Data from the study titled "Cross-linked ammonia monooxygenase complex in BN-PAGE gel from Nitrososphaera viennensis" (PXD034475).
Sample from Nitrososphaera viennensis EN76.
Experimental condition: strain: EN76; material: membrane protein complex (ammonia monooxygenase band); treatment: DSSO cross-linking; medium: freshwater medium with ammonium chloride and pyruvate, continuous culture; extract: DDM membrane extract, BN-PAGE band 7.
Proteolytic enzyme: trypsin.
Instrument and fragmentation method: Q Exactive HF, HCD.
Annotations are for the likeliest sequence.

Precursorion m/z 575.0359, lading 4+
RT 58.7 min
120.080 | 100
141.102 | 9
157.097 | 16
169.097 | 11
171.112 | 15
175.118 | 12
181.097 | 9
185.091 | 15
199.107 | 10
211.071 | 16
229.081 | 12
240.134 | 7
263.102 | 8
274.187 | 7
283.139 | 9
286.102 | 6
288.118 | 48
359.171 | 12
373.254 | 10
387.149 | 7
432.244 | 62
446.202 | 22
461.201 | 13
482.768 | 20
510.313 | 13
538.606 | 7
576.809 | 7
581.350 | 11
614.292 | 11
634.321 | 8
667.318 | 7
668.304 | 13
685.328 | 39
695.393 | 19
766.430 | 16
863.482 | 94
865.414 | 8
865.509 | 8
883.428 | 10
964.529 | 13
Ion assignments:
imm. F	120.080
int(PA-CO)	141.102
a_2	157.097
int(PA)	169.097
int(PT-CO)	171.112
y_1	175.118
int(PT-H2O)	181.097
b_2	185.091
int(PT)	199.107
int(PAA)	240.134
int(FD)	263.102
y_2	274.187
int(NPA)	283.139
int(PFN)	359.171
y_3	373.254
y_8²⁺	432.244
b_4	446.202
int(PTFD)	461.201
y_9²⁺	482.768
y_4	510.313
y_11²⁺	576.809
y_5	581.350
b_6	614.292
y_12²⁺	634.321
b_7-H2O	667.318
b_7-NH3	668.304
b_7	685.328
y_6	695.393
y_7	766.430
y_8	863.482
b_9-H2O	865.414
b_9	883.428
y_9	964.529
Best candidate: SPFNPAAPTFDSTTPANAHVVR
Probability correct: 0.99
Chemical formula: C102H153N29O32; Error: -4.0 ppm; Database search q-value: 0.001; From protein: Uncharacterized protein (NVIE_016740, A0A060HS03); Measured neutral mass: 2296.114 Da; Peptide ends: one end was not made by the enzyme; Stretches of unproven order: S1-P2, F3-N4, P5-A6, P8-T9, S12-T13